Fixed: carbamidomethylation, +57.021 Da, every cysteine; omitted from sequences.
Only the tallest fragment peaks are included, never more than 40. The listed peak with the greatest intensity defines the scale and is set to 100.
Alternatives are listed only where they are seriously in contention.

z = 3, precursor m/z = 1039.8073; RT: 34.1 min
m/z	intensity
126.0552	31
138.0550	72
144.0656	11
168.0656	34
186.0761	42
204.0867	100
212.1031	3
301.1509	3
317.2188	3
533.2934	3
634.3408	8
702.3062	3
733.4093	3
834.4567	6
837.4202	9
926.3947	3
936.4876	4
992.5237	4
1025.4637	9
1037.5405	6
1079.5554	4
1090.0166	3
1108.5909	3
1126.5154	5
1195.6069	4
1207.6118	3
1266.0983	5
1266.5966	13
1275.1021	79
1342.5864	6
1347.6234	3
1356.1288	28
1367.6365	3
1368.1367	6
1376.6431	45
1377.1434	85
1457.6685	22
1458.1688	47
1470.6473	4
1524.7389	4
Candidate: ASAAASQDSHVTTDQSSATVTSEVAK + O-linked sugar of composition HexNAc2Hex1 (+568.212 Da) (site open) (confidence 90%)
Ions assigned:
  204.0867 HexNAc
  1377.1434 Y1^2+ iso1
  1275.1021 Y0^2+
  138.0550 HexNAc fragment
  1376.6431 Y1^2+
  186.0761 HexNAc-H2O
  168.0656 HexNAc-2H2O
  144.0656 HexNAc fragment
  1025.4637 b11
  634.3408 y6
  834.4567 y8
  1342.5864 b14
  1126.5154 b12
  1079.5554 y11
  1524.7389 y15
  992.5237 y10
  1470.6473 b15
  533.2934 y5
  926.3947 b10
  1207.6118 y12
  733.4093 y7
  301.1509 b4
  702.3062 b8
  317.2188 y3
  212.1031 b3-H2O

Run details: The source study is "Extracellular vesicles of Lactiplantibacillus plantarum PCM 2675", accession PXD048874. Proteins carried in extracellular vesicles of the probiotic Lactiplantibacillus plantarum PCM 2675 were identified by shotgun proteomics. Vesicles were isolated from cells grown on MRS agar, and two biological replicates were analysed; there is no comparison group in this dataset. Sample details: organism: Lactiplantibacillus plantarum; strain: PCM 2675; material: extracellular vesicles; medium: MRS agar. The digest was prepared with trypsin. Mass spectrometer used: Q Exactive HF.